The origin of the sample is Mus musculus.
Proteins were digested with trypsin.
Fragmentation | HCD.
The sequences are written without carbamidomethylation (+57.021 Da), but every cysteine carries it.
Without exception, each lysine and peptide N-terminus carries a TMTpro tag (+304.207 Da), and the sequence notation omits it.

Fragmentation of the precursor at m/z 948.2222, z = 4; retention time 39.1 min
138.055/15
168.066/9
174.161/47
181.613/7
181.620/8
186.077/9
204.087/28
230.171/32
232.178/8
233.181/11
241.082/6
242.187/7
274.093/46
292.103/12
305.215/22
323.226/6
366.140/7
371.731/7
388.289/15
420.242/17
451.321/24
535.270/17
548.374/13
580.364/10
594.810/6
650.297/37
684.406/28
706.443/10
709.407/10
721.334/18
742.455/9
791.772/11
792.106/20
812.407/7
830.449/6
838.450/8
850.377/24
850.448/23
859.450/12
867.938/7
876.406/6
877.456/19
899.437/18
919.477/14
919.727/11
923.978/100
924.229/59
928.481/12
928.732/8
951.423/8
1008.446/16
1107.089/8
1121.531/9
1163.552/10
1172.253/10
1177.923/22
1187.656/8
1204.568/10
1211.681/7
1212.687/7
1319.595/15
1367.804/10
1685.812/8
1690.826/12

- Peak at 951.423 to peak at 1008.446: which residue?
  They sit 57.023 apart, and that matches glycine (G) (residue mass 57.021).

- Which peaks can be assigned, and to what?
  305.215	intact tag
420.242	b1
451.321	y1
535.270	b2
580.364	y2
650.297	b3
684.406	y6^2+
709.407	y3
721.334	b4
791.772	y12^3+
792.106	y12^3+ isotope
838.450	y4
850.377	b5
951.423	b6
1008.446	b7
1121.531	b8
1204.568	b9-H3PO4
1319.595	b10-H3PO4
1367.804	y6
1685.812	y21^2+

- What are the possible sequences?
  {"DDDAETGLT(ph)DGEEKEEPKEEEK": 0.99}

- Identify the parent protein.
  Synaptotagmin-1 (Syt1, P46096), residues 120 to 141.

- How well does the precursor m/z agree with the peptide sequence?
  The calculated m/z is 948.2201, so the error is +2.3 ppm.